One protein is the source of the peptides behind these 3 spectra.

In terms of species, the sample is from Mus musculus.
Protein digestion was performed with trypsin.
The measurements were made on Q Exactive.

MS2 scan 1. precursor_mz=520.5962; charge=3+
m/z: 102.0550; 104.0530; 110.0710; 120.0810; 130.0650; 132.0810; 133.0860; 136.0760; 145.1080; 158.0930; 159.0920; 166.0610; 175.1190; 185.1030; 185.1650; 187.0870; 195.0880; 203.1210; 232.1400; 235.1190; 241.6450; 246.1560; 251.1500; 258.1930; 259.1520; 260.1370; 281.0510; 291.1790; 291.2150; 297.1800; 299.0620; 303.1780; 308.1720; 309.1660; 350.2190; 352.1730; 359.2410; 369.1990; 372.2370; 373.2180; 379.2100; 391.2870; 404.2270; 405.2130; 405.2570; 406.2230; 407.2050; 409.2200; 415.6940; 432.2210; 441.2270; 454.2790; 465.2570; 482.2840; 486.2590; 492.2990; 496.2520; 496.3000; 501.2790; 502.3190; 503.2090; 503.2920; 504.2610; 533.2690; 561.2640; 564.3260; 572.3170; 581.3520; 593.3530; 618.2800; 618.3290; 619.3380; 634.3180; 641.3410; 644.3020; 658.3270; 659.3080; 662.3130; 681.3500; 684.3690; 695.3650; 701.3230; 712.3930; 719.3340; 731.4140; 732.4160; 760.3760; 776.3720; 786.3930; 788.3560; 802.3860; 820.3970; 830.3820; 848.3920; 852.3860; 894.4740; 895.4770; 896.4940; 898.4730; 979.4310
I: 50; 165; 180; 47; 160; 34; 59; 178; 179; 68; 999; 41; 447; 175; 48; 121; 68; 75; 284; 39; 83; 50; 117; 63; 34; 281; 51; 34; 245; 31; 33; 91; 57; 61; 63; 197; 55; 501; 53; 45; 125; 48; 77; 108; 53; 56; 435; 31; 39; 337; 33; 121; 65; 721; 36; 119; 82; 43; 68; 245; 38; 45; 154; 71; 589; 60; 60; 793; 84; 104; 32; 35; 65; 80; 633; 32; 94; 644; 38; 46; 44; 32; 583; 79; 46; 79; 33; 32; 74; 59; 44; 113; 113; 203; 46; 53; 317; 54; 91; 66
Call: (itraq4)-SAEETWMVIHGR (confidence 99%)
Peak assignments:
175.12 → y1
369.20 → y3
185.10 → y3^2+
482.28 → y4
241.65 → y4^2+
581.35 → y5
291.18 → y5^2+
712.39 → y6
898.47 → y7
232.14 → b1
303.18 → b2
432.22 → b3
561.26 → b4
662.31 → b5
848.39 → b6
979.43 → b7
158.09 → y1-NH3
352.17 → y3-NH3
465.26 → y4-NH3
564.33 → y5-NH3
695.37 → y6-NH3
441.23 → y7-NH3^2+
644.30 → b5-H2O
830.38 → b6-H2O
404.23 → a3
533.27 → a4
634.32 → a5
820.40 → a6
195.09 → internal HG
251.15 → internal IH
308.17 → internal IHG
350.22 → internal VIH
102.06 → imm E
104.05 → imm M
110.07 → imm H
159.09 → imm W
145.11 → cleaved tag

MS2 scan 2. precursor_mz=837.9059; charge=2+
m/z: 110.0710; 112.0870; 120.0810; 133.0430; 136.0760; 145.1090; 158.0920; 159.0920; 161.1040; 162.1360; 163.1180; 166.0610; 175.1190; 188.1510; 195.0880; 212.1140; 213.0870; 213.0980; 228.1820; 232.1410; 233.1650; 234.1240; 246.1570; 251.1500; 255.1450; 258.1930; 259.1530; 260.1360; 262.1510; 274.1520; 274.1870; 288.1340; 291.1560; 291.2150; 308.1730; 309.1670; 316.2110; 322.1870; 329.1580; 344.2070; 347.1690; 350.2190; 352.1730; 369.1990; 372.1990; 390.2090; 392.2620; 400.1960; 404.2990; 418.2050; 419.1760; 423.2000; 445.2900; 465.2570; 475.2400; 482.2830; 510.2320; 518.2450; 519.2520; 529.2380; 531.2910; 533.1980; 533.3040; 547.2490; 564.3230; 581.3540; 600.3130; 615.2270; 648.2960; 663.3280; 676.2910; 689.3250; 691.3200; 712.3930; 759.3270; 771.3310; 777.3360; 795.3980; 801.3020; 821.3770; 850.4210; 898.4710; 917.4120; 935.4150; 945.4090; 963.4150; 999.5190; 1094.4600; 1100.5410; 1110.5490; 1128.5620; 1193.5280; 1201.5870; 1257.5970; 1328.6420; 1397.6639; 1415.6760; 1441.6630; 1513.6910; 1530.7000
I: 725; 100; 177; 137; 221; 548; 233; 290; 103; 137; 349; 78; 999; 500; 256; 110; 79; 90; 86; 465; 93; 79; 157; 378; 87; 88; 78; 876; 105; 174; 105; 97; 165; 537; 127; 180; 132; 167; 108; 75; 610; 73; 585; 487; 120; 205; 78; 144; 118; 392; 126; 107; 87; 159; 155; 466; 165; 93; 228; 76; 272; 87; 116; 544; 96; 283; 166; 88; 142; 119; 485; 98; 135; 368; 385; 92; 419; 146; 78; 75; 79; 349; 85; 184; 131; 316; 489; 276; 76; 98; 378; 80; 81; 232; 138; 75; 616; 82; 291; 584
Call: (itraq4)-N(deam)SAEETWMVIHGR (confidence 99%)
Peak assignments:
175.12 → y1
232.14 → y2
369.20 → y3
482.28 → y4
581.35 → y5
712.39 → y6
898.47 → y7
999.52 → y8
1128.56 → y9
1257.60 → y10
1328.64 → y11
1415.68 → y12
260.14 → b1
347.17 → b2
418.21 → b3
547.25 → b4
676.29 → b5
777.34 → b6
963.42 → b7
1094.46 → b8
1193.53 → b9
158.09 → y1-NH3
352.17 → y3-NH3
465.26 → y4-NH3
564.32 → y5-NH3
1110.55 → y9-H2O
1397.66 → y12-H2O
329.16 → b2-H2O
400.20 → b3-H2O
529.24 → b4-H2O
759.33 → b6-H2O
945.41 → b7-H2O
390.21 → a3
519.25 → a4
648.30 → a5
195.09 → internal HG
251.15 → internal IH
288.13 → internal TW
308.17 → internal IHG
350.22 → internal VIH
419.18 → internal TWM
518.25 → internal TWMV
110.07 → imm H
112.09 → imm R-NH3
159.09 → imm W
145.11 → cleaved tag

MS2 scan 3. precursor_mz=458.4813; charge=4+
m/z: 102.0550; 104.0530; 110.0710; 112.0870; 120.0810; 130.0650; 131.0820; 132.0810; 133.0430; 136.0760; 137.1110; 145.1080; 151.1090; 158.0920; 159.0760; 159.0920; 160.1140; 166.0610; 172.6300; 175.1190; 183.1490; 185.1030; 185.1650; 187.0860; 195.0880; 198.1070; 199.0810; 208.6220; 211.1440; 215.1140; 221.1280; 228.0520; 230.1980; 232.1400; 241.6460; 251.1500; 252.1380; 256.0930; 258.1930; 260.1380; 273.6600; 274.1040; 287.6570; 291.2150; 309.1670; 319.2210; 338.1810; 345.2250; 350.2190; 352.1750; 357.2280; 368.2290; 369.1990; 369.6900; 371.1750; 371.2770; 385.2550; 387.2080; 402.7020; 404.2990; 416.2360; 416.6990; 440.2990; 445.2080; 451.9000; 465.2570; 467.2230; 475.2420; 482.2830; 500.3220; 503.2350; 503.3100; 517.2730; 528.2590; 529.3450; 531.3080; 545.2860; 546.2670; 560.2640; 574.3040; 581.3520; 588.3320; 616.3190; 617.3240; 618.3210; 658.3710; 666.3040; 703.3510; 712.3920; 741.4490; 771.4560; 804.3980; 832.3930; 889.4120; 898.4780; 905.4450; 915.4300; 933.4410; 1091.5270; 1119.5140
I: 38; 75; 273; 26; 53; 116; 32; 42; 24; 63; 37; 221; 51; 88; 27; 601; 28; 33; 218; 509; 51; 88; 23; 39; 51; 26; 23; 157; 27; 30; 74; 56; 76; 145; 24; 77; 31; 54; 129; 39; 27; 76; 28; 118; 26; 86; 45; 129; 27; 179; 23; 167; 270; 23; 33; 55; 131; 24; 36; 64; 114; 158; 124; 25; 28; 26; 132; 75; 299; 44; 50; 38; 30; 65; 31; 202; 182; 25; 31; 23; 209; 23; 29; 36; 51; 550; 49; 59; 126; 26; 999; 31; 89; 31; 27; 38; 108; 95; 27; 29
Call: (itraq4)-RN(deam)SAEETWMVIHGR (confidence 99%)
Peak assignments:
175.12 → y1
232.14 → y2
369.20 → y3
185.10 → y3^2+
482.28 → y4
241.65 → y4^2+
581.35 → y5
712.39 → y6
898.48 → y7
151.11 → b1^2+
416.24 → b2
208.62 → b2^2+
252.14 → b3^2+
574.30 → b4
287.66 → b4^2+
703.35 → b5
352.18 → b5^2+
832.39 → b6
416.70 → b6^2+
933.44 → b7
467.22 → b7^2+
1119.51 → b8
560.26 → b8^2+
158.09 → y1-NH3
215.11 → y2-NH3
465.26 → y4-NH3
915.43 → b7-H2O
804.40 → a6
905.45 → a7
1091.53 → a8
131.08 → internal SA-CO
159.08 → internal SA
195.09 → internal HG
251.15 → internal IH
256.09 → internal N(deam)SA-H2O
274.10 → internal N(deam)SA
350.22 → internal VIH
102.06 → imm E
104.05 → imm M
110.07 → imm H
112.09 → imm R-NH3
159.09 → imm W
145.11 → cleaved tag

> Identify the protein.
Cytochrome b5 type B (Cyb5b, Q9CQX2).

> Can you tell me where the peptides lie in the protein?
RNSAEETWMVIHGR (31-44), NSAEETWMVIHGR (32-44), SAEETWMVIHGR (33-44).

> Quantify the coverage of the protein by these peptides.
Coverage 10% (14/146 residues).